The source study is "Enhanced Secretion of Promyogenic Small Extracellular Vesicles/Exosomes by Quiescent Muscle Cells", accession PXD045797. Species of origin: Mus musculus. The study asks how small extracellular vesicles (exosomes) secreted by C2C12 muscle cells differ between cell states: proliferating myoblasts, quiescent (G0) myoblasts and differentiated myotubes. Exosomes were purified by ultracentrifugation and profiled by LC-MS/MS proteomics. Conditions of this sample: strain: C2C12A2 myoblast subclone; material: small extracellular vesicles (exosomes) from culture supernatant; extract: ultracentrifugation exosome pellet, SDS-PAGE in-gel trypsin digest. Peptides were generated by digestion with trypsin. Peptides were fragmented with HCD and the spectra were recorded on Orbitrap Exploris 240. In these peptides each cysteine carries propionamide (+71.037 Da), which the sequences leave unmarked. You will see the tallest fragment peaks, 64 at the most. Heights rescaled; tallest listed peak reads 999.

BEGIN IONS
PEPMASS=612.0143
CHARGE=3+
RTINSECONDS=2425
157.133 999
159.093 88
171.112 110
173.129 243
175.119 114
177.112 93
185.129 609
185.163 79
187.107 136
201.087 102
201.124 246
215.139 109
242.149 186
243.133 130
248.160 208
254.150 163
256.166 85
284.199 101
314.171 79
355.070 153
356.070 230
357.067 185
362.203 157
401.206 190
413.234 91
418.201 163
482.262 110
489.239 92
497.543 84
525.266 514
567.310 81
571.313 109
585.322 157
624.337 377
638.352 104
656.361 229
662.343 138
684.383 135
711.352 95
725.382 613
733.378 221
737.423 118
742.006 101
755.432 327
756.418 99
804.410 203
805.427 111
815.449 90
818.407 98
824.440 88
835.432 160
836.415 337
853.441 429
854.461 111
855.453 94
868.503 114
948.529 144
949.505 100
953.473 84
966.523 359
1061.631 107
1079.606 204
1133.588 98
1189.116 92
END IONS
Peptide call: ALASLEAVLLQTVYNTK
Assignment confidence: firm, 99%
Elemental formula: C83H140N20O26
Monoisotopic mass: 1833.0248 Da
Precursor mass error: -2.0 ppm
Share of listed intensity explained: 66%
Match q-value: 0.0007
Protein match: Basement membrane-specific heparan sulfate proteoglycan core protein (Hspg2, Q05793)
Location: 685-701
Taxon: Mus musculus
Measured neutral mass: 1833.021 Da
Fragment assignments: 157.133 is a2+ | 171.112 is internal AV | 173.129 is internal SL-CO | 185.129 is b2+ | 201.087 is internal EA | 201.124 is internal SL | 215.139 is internal LE-CO | 242.149 is internal LQ | 243.133 is internal LE | 248.160 is y2+ | 256.166 is b3+ | 284.199 is internal AVL | 314.171 is internal LEA | 362.203 is y3+ | 401.206 is internal ASLE | 525.266 is y4+ | 567.310 is b6-H2O+ | 585.322 is b6+ | 624.337 is y5+ | 638.352 is b7-H2O+ | 656.361 is b7+ | 725.382 is y6+ | 737.423 is b8-H2O+ | 755.432 is b8+ | 835.432 is y7-H2O+ | 836.415 is y7-NH3+ | 853.441 is y7+ | 868.503 is b9+ | 949.505 is y8-NH3+ | 966.523 is y8+ | 1079.606 is y9+